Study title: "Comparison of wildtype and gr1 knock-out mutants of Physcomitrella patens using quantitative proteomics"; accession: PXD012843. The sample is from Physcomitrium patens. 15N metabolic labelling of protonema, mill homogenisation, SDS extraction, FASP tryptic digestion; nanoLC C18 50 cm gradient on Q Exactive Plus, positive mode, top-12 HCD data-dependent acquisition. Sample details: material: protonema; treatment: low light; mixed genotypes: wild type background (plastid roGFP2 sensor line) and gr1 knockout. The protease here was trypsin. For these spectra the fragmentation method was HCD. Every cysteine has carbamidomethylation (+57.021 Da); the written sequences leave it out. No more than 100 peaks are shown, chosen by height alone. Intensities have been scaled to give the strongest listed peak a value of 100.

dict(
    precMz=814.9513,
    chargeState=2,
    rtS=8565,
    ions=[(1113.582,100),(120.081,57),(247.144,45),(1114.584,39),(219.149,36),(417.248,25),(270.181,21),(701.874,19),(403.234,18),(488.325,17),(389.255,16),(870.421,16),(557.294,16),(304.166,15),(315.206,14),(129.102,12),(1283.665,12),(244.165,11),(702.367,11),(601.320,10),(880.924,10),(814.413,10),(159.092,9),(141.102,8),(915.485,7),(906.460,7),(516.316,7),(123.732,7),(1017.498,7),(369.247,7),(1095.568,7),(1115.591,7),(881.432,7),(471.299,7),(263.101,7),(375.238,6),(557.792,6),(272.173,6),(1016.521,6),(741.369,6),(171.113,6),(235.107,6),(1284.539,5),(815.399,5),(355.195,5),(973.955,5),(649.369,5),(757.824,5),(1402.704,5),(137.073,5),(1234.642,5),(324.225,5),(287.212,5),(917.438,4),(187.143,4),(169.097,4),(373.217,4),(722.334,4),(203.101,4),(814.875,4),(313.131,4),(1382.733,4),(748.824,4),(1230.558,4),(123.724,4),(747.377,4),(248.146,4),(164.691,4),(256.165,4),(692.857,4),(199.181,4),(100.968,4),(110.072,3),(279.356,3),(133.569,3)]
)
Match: VFVGLPTTGGVVEEPK 99%
Modifications: none
Monoisotopic mass: 1627.8821 Da
Explained intensity: 63%
Cleavages seen: 8 of 15
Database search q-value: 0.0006
Interpreted peaks:
120.08  imm F
129.10  y1-H2O
171.11  int. GL
203.10  int. TT
219.15  a2
244.17  y2
247.14  b2
248.15  b2 isotope
256.17  int. GVV
270.18  int. VGL
304.17  int. FVG
355.20  y3-H2O
375.24  a4
403.23  b4
417.25  int. FVGL
488.33  a5
516.32  b5
557.29  y11 2+
557.79  y11 2+ isotope
601.32  y5
915.49  y9
1016.52  y10
1095.57  y11-H2O
1113.58  y11
1114.58  y11 isotope
1115.59  y11 2nd isotope
1283.67  y13
1382.73  y14